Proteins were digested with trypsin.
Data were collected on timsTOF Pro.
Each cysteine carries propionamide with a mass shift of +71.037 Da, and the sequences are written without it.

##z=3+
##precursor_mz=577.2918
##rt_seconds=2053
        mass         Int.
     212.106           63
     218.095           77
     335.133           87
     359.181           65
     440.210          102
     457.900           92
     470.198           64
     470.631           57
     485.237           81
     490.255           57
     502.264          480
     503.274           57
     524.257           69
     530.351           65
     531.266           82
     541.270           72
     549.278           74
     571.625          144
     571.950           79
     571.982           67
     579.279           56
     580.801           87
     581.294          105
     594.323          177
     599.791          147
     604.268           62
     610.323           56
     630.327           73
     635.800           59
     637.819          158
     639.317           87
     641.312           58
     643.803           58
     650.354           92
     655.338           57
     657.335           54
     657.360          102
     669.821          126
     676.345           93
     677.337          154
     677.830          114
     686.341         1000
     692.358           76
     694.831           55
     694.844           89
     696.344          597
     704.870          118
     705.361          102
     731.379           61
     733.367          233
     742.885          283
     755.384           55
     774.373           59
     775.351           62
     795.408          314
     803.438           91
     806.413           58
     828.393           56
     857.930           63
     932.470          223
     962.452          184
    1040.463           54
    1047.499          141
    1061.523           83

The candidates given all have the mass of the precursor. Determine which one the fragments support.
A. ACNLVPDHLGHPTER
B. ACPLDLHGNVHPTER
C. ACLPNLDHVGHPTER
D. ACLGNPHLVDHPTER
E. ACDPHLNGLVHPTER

Option C, ACLPNLDHVGHPTER.

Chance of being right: 0.99
Assignments: {"502.264": "y4", "639.317": "y5", "696.344": "y6", "795.408": "y7", "932.470": "y8", "1047.499": "y9", "524.257": "y9^2", "580.801": "y10^2", "637.819": "y11^2", "686.341": "y12^2", "457.900": "y12^3", "742.885": "y13^2", "359.181": "b3", "485.237": "y4-NH3", "677.337": "y12-H2O^2", "677.830": "y12-NH3^2", "218.095": "a2", "676.345": "int(PNLDHV)"}